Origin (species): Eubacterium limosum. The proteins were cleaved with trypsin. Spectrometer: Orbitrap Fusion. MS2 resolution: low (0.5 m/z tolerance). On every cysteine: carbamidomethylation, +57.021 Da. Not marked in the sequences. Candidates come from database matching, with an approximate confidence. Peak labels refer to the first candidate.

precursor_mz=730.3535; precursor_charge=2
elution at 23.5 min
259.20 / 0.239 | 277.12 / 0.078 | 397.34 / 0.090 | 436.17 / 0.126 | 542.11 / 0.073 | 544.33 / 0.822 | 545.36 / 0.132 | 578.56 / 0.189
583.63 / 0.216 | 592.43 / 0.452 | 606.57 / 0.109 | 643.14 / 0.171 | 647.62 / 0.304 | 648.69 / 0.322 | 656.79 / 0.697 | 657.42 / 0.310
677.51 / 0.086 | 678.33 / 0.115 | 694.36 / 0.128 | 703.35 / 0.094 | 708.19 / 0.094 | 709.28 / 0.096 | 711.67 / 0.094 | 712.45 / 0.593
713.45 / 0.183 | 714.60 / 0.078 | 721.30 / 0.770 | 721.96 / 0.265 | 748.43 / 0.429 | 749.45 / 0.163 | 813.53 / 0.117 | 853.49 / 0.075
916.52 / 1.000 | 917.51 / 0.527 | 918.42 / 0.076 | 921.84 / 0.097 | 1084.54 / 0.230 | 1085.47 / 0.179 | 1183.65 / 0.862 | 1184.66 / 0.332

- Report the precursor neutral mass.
  1458.692 Da, from (m/z − 1.00728) × 2.

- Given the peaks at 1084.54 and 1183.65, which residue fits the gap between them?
  The spacing of 99.11 matches valine (V), whose residue mass is 99.07.

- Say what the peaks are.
  916.52 b8+, 1183.65 b11+, 544.33 y5+, 721.30 prec-H2O++, 712.45 y7+, 917.51 b8+ iso1, 592.43 b11++, 748.43 b6+, 1184.66 b11+ iso1, 648.69 y12++, 259.20 y2-H2O+, 1084.54 b10+, 713.45 y7+ iso1, 1085.47 b10+ iso1, 749.45 b6+ iso1, 545.36 y5+ iso1, 694.36 y7-H2O+, 813.53 y8+, 277.12 y2+

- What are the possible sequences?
  YPKEETPAPAVEE (prob. 99%)

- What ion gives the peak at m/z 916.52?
  The signal at m/z 916.52 corresponds to b8+, namely the first 8 residues (YPKEETPA), charge 1+.

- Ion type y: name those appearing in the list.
  y2, y5, y7, y8 and y12.